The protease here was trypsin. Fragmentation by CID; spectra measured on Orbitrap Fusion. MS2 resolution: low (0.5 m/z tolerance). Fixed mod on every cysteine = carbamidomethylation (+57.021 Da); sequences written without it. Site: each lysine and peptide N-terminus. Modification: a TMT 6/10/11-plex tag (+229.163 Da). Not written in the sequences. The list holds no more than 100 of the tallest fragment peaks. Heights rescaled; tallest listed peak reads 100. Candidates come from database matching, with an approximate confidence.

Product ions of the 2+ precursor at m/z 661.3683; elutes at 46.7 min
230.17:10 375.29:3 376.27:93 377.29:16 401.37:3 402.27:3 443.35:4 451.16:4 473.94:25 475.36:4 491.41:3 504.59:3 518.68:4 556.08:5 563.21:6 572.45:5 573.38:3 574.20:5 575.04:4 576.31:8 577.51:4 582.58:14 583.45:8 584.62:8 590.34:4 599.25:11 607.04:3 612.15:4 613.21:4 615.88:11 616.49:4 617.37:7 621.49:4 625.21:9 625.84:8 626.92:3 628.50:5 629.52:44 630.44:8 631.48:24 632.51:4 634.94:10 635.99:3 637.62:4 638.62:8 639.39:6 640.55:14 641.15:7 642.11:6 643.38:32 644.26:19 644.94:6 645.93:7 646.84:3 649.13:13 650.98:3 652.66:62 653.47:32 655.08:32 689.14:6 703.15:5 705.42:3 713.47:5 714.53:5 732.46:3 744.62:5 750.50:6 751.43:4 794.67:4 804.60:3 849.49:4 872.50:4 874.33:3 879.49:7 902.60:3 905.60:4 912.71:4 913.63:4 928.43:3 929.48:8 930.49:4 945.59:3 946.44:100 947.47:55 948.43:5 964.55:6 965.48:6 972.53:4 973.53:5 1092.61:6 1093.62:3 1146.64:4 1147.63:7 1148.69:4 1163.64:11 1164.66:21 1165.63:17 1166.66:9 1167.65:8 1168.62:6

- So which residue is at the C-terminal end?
  Lysine (K)

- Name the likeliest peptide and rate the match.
  GRECVDK
Match probability: 98%
Lower-ranked matches: none found

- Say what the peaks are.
  946.44 = b6, 376.27 = y1, 652.66 = p-H2O 2+, 947.47 = b6 isotope, 473.94 = b6 2+, 377.29 = y1 isotope, 929.48 = b6-NH3, 879.49 = y5, 750.50 = y4, 590.34 = y3, 930.49 = b6-NH3 isotope, 443.35 = b2, 751.43 = y4 isotope, 491.41 = y2, 928.43 = b6-H2O

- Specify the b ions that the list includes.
  b2 and b6.

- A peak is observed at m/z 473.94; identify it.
  m/z 473.94 corresponds to b6 2+, i.e. the first 6 residues (GRECVD), charge 2+.